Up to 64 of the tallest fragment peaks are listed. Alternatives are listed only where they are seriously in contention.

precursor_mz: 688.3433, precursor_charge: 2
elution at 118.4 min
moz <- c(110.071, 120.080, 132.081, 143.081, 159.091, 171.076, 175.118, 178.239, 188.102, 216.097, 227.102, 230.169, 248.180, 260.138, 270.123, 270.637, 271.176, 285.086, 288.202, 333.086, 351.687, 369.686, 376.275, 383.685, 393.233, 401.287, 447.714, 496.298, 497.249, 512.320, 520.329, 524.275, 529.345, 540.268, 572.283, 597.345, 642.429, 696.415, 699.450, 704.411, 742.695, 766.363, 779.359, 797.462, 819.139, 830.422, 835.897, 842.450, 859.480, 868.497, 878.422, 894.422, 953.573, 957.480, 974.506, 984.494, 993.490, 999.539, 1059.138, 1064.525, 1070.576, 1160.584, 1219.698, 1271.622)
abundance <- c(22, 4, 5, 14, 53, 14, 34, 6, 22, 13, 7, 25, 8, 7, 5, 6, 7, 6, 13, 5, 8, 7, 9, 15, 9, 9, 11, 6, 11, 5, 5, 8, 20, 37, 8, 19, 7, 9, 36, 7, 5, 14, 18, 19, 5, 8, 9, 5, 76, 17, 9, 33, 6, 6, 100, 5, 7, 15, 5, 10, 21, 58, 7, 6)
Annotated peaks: y1 (175.12), a3 (188.10), b3 (216.10), b6 (572.28), y11 (1160.58)
Suggested sequence: GASERANGSGSRAR
Certainty: very weak
Other possibilities: none found

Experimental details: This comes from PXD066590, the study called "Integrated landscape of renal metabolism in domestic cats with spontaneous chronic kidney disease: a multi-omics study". The sample material stems from Felis catus. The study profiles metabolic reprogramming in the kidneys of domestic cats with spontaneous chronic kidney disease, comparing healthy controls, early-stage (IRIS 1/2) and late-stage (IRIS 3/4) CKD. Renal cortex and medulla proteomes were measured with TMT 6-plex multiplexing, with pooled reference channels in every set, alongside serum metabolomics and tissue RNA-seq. The sample: material: kidney cortex. Proteins were subjected to digestion with trypsin. Measured on Orbitrap Fusion Lumos.